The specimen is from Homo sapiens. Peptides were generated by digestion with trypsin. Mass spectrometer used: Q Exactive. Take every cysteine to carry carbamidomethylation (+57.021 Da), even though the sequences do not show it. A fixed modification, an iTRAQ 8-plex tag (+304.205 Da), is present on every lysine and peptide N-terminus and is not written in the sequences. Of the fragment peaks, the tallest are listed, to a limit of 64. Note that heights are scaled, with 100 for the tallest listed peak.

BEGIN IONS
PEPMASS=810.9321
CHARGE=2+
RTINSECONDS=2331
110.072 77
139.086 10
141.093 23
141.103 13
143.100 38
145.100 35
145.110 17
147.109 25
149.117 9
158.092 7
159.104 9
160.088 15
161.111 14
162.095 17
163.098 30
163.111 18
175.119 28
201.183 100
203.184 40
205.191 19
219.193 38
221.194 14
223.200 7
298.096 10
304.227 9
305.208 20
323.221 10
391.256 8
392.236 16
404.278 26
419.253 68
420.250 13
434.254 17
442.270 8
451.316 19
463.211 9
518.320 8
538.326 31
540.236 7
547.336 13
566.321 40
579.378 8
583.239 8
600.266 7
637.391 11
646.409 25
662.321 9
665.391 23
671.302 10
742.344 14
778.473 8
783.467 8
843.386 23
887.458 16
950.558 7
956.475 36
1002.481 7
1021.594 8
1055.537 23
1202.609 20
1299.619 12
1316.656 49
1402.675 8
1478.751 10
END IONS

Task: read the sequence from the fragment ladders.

Charge 2+ and m/z 810.9321 put the neutral mass of the precursor at 1619.850 Da.

Starting from water plus a proton (19.018), the y series reads from the C-terminus:
y1 175.119: +156.101 = R
y(n) 463.211: +288.092 = maybe C(+57.02) + Q; order not shown
y(n) 600.266: +137.055 = H
y(n) 671.302: +71.036 = A
y(n) 742.344: +71.042 = A
y(n) 843.386: +101.042 = T
y(n) 956.475: +113.089 = L/I
y(n) 1055.537: +99.062 = V
y(n) 1202.609: +147.072 = F
Intact peptide (MH+) less the final y ion: 418.25 = N with the terminal +304.21

b ions in order from the N-terminus, measured from a proton (1.007):
b1 419.253: +418.246 = N with the terminal +304.21
b2 566.321: +147.068 = F
b3 665.391: +99.070 = V
b4 778.473: +113.082 = L/I
b6 950.558: +172.085 = maybe A + T; order not shown
b7 1021.594: +71.036 = A

These singly charged ions give only part of the sequence: NFVLTAAH<gap 288.092>R. Each L may be isoleucine.

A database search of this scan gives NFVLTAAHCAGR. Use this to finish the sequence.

C(cam)AG accounts for the 288.092 gap (calc. 288.089).
Calculated mass 1619.851 Da; observed 1619.850 Da.

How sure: 99%
Assigned peaks:
110.072 → immonium H
419.253 → b1
566.321 → b2
956.475 → y9
538.326 → a2
175.119 → y1
1055.537 → y10
665.391 → b3
843.386 → y8
1202.609 → y11
742.344 → y7
637.391 → a3
671.302 → y6
463.211 → y4
778.473 → b4
391.256 → a1
1021.594 → b7
583.239 → y5-NH3
158.092 → y1-NH3
600.266 → y5
950.558 → b6